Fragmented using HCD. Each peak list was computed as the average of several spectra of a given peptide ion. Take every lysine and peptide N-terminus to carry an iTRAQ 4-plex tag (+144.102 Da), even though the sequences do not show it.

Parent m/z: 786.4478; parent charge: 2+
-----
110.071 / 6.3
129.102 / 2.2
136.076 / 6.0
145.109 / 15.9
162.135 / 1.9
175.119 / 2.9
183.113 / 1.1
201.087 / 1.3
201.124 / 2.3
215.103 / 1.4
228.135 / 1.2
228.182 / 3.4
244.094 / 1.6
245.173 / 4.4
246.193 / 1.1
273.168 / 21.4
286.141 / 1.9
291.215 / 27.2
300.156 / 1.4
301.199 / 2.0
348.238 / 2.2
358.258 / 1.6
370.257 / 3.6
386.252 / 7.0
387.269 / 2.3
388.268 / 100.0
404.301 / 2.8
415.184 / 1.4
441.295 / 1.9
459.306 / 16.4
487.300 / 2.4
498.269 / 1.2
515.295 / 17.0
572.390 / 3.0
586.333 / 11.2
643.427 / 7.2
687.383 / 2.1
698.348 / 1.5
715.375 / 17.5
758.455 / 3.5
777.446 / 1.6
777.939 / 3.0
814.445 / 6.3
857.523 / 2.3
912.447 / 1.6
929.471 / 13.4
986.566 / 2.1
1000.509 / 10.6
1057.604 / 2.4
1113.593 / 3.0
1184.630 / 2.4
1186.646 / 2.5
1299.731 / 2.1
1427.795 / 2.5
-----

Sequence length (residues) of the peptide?
The peptide has 12 residues.

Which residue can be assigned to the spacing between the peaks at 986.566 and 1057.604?
A residue mass of 71.037, that of alanine (A), matches the observed gap of 71.038.

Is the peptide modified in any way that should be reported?
Negative.

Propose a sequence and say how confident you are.
QIEAEVDALAPK [near certain, 99%]

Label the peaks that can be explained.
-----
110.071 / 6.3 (?)
129.102 / 2.2 (?)
136.076 / 6.0 (?)
145.109 / 15.9 (cleaved tag)
162.135 / 1.9 (?)
175.119 / 2.9 (?)
183.113 / 1.1 (?)
201.087 / 1.3 (int(EA))
201.124 / 2.3 (?)
215.103 / 1.4 (int(VD))
228.135 / 1.2 (?)
228.182 / 3.4 (?)
244.094 / 1.6 (?)
245.173 / 4.4 (a1)
246.193 / 1.1 (?)
273.168 / 21.4 (b1)
286.141 / 1.9 (int(VDA))
291.215 / 27.2 (y1)
300.156 / 1.4 (int(AEV))
301.199 / 2.0 (?)
348.238 / 2.2 (?)
358.258 / 1.6 (a2)
370.257 / 3.6 (y2-H2O)
386.252 / 7.0 (b2)
387.269 / 2.3 (?)
388.268 / 100.0 (y2)
404.301 / 2.8 (?)
415.184 / 1.4 (int(AEVD))
441.295 / 1.9 (y3-H2O)
459.306 / 16.4 (y3)
487.300 / 2.4 (a3)
498.269 / 1.2 (b3-NH3)
515.295 / 17.0 (b3)
572.390 / 3.0 (y4)
586.333 / 11.2 (b4)
643.427 / 7.2 (y5)
687.383 / 2.1 (a5)
698.348 / 1.5 (b5-NH3)
715.375 / 17.5 (b5)
758.455 / 3.5 (y6)
777.446 / 1.6 (precursor-H2O++)
777.939 / 3.0 (precursor-NH3++)
814.445 / 6.3 (b6)
857.523 / 2.3 (y7)
912.447 / 1.6 (b7-NH3)
929.471 / 13.4 (b7)
986.566 / 2.1 (y8)
1000.509 / 10.6 (b8)
1057.604 / 2.4 (y9)
1113.593 / 3.0 (b9)
1184.630 / 2.4 (b10)
1186.646 / 2.5 (y10)
1299.731 / 2.1 (y11)
1427.795 / 2.5 (?)
-----